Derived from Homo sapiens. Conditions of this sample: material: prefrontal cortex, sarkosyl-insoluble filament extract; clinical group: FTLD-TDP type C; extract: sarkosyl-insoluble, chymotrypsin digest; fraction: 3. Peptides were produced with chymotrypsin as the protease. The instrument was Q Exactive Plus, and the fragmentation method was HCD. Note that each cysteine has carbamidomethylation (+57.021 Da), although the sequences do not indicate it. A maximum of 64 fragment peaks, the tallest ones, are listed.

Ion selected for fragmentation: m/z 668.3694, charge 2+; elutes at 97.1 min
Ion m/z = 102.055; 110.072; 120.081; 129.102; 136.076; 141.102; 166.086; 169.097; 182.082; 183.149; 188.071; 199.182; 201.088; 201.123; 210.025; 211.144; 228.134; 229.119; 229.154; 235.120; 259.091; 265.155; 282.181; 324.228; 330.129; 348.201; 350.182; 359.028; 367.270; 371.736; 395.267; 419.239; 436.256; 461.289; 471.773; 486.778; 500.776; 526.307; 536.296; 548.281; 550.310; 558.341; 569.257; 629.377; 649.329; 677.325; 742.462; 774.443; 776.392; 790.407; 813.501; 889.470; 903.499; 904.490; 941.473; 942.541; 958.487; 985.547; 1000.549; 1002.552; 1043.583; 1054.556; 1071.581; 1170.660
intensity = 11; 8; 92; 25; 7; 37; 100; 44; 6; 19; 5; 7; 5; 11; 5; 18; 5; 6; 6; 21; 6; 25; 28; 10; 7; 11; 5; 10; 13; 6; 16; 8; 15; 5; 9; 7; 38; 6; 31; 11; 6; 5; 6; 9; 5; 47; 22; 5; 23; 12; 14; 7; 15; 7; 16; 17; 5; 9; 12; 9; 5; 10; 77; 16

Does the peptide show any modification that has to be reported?
No, none to report.

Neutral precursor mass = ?
1334.724 Da [(m/z − 1.00728) × 2].

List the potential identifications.
APILPHLAEEVF
Conf.: 99%

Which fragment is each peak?
  102.055 imm(E)
  110.072 imm(H)
  120.081 imm(F)
  141.102 a2
  166.086 y1
  169.097 b2
  183.149 internal-PI-CO
  201.088 internal-AE
  201.123 internal-EV-CO
  211.144 internal-PI
  229.119 internal-EV
  235.120 internal-PH
  259.091 internal-EE
  265.155 y2
  282.181 b3
  324.228 internal-PIL
  330.129 internal-AEE
  348.201 internal-LPH
  367.270 a4
  371.736 b7²⁺
  395.267 b4
  419.239 internal-PHLA
  461.289 internal-ILPH
  471.773 b9²⁺
  536.296 b10²⁺
  548.281 internal-PHLAE
  558.341 internal-PILPH
  629.377 b6
  677.325 internal-PHLAEE
  742.462 b7
  813.501 b8
  941.473 y8
  942.541 b9
  1043.583 a10
  1054.556 y9
  1071.581 b10
  1170.660 b11

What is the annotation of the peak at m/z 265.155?
The ion observed at m/z 265.155 is y2. It represents the last 2 residues (VF), charge 1+.

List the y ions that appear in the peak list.
y1, y2, y8 and y9.

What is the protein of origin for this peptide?
Isoleucine--tRNA ligase, mitochondrial (IARS2, Q9NSE4), residues 835 to 846.

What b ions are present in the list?
b2, b3, b4, b6, b7, b8, b9, b10 and b11.